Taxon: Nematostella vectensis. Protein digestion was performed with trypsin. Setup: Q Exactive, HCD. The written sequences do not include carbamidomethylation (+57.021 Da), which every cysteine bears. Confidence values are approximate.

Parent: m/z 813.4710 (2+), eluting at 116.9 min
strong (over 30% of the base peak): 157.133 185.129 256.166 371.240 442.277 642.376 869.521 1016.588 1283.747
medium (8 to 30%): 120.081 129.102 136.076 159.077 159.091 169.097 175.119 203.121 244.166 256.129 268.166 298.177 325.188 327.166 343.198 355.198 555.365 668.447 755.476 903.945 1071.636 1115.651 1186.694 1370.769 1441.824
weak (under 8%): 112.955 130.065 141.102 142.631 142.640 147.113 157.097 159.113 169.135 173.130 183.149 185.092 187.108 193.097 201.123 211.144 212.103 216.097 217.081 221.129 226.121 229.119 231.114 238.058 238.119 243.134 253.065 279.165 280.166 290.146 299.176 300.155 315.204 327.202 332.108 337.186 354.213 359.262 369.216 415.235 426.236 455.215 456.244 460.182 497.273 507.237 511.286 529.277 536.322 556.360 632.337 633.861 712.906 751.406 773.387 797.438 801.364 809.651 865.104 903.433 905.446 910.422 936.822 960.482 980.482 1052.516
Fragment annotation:
  120.081 imm(F)
  141.102 internal PA-CO
  157.097 internal SP-CO
  157.133 a2
  159.077 internal AS
  169.097 internal PA
  173.130 internal SL-CO
  175.119 y1
  185.092 internal SP
  185.129 b2
  201.123 internal SL
  238.119 internal ASP-H2O
  256.129 internal ASP
  256.166 b3
  268.166 internal PAV
  315.204 a4
  325.188 b4-H2O
  327.166 internal ASPA
  343.198 b4
  354.213 y3-NH3
  355.198 internal SPAV
  369.216 internal IASP
  371.240 y3
  415.235 internal PAVF
  442.277 y4
  511.286 b6
  529.277 internal PAVFN
  555.365 y5
  633.861 y12-NH3^2+
  642.376 y12^2+
  668.447 y6
  755.476 y7
  869.521 y8
  1016.588 y9
  1115.651 y10
  1186.694 y11
  1283.747 y12
  1370.769 y13
  1441.824 y14
Best candidate: AIASPAVFNSLLAPVR
Probability: 99%
Formula: C75H124N20O20; Monoisotopic mass: 1624.9301 Da; Share of listed intensity explained: 75%; Backbone bonds with an ion: 13 of 15; Stretches of unproven order: A1-I2, P14-V15